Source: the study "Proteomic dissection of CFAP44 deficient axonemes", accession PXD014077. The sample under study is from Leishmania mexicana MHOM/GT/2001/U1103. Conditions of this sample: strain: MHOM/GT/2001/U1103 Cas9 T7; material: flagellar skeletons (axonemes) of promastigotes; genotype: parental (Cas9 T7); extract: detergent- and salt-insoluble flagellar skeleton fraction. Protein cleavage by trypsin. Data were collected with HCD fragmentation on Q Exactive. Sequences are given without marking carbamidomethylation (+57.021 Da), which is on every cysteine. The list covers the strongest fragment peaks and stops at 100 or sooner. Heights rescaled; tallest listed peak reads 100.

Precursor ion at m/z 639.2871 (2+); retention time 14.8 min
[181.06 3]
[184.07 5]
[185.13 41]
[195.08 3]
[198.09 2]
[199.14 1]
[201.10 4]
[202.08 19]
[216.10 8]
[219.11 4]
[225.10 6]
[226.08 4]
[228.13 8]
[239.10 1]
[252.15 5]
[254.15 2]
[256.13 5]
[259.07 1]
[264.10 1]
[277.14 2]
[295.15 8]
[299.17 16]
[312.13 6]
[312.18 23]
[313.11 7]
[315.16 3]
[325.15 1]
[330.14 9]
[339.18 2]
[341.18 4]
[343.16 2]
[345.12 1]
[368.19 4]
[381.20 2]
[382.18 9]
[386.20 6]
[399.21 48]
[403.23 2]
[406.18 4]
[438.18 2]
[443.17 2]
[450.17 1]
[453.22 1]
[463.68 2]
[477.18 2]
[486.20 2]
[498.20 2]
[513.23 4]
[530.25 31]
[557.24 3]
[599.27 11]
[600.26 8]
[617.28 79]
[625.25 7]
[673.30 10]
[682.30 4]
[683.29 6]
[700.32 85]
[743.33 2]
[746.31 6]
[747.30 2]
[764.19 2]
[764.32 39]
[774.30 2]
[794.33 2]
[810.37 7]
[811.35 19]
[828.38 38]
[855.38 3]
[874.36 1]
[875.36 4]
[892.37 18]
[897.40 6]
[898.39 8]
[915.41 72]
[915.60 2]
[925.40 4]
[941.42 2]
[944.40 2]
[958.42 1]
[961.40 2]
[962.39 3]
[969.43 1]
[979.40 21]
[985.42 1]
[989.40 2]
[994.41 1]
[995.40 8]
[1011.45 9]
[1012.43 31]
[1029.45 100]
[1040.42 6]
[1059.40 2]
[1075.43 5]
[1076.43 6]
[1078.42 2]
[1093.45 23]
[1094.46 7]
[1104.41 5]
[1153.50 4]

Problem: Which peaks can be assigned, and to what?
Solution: 184.07 int NS-H2O | 185.13 b2 | 198.09 int SQ-H2O | 202.08 int NS | 216.10 int SQ | 225.10 int SH | 228.13 int IN | 295.15 y2-NH3 | 299.17 b3 | 312.13 int NSQ-H2O | 312.18 y2 | 315.16 int INS | 330.14 int NSQ | 368.19 b4-H2O | 381.20 y3-H2O | 382.18 y3-NH3 | 386.20 b4 | 399.21 y3 | 443.17 int SMSH | 513.23 y4-NH3 | 530.25 y4 | 599.27 y5-H2O | 600.26 y5-NH3 | 617.28 y5 | 700.32 y6-CH4SO | 746.31 y6-H2O | 747.30 y6-NH3 | 764.32 y6 | 828.38 y7-CH4SO | 874.36 y7-H2O | 875.36 y7-NH3 | 892.37 y7 | 915.41 y8-CH4SO | 961.40 y8-H2O | 979.40 y8 | 1029.45 y9-CH4SO | 1075.43 y9-H2O | 1076.43 y9-NH3 | 1093.45 y9

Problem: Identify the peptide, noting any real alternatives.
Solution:
* AINSQM(ox)SMSHR	90%

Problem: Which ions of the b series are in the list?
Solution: b2, b3 and b4.

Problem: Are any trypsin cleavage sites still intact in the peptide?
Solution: No.